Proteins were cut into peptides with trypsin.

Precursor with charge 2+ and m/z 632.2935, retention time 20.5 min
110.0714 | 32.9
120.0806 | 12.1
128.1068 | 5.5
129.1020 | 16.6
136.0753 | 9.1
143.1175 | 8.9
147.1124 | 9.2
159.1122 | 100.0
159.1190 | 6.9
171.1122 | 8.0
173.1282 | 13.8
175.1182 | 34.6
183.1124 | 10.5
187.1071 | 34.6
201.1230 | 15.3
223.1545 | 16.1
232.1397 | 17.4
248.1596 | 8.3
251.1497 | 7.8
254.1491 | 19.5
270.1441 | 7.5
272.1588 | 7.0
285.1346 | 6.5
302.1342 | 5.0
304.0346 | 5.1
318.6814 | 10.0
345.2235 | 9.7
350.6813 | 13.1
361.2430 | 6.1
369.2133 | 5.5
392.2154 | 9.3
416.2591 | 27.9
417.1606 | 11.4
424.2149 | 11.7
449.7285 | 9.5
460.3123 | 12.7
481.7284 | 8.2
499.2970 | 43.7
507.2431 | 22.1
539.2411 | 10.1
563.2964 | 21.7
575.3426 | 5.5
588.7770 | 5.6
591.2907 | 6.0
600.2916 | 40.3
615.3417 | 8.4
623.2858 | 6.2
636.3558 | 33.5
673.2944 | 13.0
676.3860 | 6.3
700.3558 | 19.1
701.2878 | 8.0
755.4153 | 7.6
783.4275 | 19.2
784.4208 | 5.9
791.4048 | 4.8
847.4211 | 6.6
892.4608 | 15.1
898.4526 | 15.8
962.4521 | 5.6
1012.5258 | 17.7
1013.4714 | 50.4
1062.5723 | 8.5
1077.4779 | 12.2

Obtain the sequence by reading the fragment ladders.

The precursor is at m/z 632.2935, its charge is 2+, and its neutral mass is 1262.572 Da.

y ions: C-terminus first, starting mass water plus a proton (19.018):
y1 175.1182: +156.1004 = R
y2 232.1397: +57.0215 = G
y3 345.2235: +113.0838 = L/I
y4 416.2591: +71.0356 = A
y5 563.2964: +147.0373 = M(+15.99)
y6 700.3558: +137.0594 = H
y7 847.4211: +147.0653 = F
y8 962.4521: +115.0310 = D
y9 1077.4779: +115.0258 = D
The last y ion falls 186.10 short of MH+, which corresponds to a gap that could be S + V

Start at 1.007 (a proton) and follow the b series from the N-terminus:
b2 187.1071: +186.0998 = a gap that could be S + V
b3 302.1342: +115.0271 = D
b4 417.1606: +115.0264 = D
b6 701.2878: +284.1272 = a gap that could be F + H

Sequence with mass gaps: <186.0998>DDFHM[Oxidation]ALGR. L = Leu or Ile.

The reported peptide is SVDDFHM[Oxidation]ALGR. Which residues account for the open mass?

186.0998 Da is SV, whose residues add up to 186.100.
Its calculated mass is 1262.571 Da, and the precursor gives 1262.572.

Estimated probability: 0.99
Matched peaks:
ion	m/z
imm. H	110.0714
imm. F	120.0806
int. LG-CO	143.1175
a_2	159.1122
int. LG	171.1122
y_1	175.1182
b_2	187.1071
y_2	232.1397
int. FH	285.1346
b_3	302.1342
y_6-CH4SO++	318.6814
y_3	345.2235
y_6++	350.6813
y_7-CH4SO++	392.2154
y_4	416.2591
b_4	417.1606
y_7++	424.2149
y_8-CH4SO++	449.7285
y_8++	481.7284
y_5-CH4SO	499.2970
y_9-CH4SO++	507.2431
y_9++	539.2411
y_5	563.2964
y_10++	588.7770
parent-CH4SO++	600.2916
parent-H2O++	623.2858
y_6-CH4SO	636.3558
a_6	673.2944
y_6	700.3558
b_6	701.2878
y_7-CH4SO	783.4275
y_7	847.4211
y_8-CH4SO	898.4526
y_8	962.4521
y_9-CH4SO	1013.4714
y_9	1077.4779